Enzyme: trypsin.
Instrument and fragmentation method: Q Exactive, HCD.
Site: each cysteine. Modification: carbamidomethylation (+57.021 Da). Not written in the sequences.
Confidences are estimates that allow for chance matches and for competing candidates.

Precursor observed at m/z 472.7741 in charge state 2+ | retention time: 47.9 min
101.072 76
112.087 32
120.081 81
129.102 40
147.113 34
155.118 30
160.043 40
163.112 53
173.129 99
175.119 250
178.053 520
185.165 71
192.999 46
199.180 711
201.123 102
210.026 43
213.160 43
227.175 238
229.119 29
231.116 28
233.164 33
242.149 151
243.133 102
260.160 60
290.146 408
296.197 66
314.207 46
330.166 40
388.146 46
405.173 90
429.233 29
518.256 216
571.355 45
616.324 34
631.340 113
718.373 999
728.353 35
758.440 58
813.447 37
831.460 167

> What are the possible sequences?
LLSLIDDR
Confidence in the match: confident, 99%

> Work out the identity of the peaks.
y1 175.119
y2 290.146
y3 405.173
y4 518.256
y5 631.340
y6 718.373
y7 831.460
b2 227.175
b3 314.207
y3-NH3 388.146
y7-H2O 813.447
b3-H2O 296.197
a2 199.180
internal-LS-CO 173.129
internal-LS 201.123
internal-ID 229.119
internal-SLID 429.233
R-NH3 immonium 112.087

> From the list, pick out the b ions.
b2 and b3.

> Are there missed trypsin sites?
Missed sites: 0.